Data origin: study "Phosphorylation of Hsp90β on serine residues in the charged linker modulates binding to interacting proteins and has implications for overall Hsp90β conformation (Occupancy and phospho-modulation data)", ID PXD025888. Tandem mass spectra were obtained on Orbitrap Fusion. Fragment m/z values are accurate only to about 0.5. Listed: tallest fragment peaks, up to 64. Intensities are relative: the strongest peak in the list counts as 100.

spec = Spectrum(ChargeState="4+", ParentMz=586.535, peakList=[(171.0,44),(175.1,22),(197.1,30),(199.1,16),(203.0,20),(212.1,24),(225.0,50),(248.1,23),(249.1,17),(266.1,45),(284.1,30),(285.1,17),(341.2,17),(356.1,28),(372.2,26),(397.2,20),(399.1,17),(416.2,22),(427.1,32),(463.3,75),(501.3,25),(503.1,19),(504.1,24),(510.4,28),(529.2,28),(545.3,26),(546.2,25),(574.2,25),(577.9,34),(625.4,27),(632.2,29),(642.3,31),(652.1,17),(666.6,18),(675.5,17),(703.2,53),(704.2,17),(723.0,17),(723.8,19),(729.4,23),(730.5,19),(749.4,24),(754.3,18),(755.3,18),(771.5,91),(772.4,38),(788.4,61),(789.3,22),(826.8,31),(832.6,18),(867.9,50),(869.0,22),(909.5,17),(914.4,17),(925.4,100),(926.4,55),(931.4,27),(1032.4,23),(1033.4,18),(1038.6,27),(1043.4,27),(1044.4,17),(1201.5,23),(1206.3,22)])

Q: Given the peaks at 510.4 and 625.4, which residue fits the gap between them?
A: The gap equals 115.0 and corresponds to aspartate (D), which has a residue mass of 115.0.

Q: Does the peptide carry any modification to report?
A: Yes. Modification entry: a heavy SILAC label on K19.

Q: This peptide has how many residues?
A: It contains 19 residues.

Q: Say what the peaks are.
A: y3 +LEK[Label:13C(6)15N(2)] 397.2; y3 2+ 199.1; y4 +L 510.4; y5 +D 625.4; y6 +Y 788.4; y7 +H 925.4; y7 2+ 463.3; y8 +I 1038.6; y9 +Y 1201.5; y11 2+ +NE 723.0; y12 2+ +P 771.5; y14 2+ +FE 909.5; b2 +VA 171.0; y2-H2O 266.1; y2 or b3-H2O 284.1; y6 isotope 789.3; y7 isotope 926.4

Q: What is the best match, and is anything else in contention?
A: VAMSHFEPNEYIHYDLLEK[Label:13C(6)15N(2)] (firm, 99%)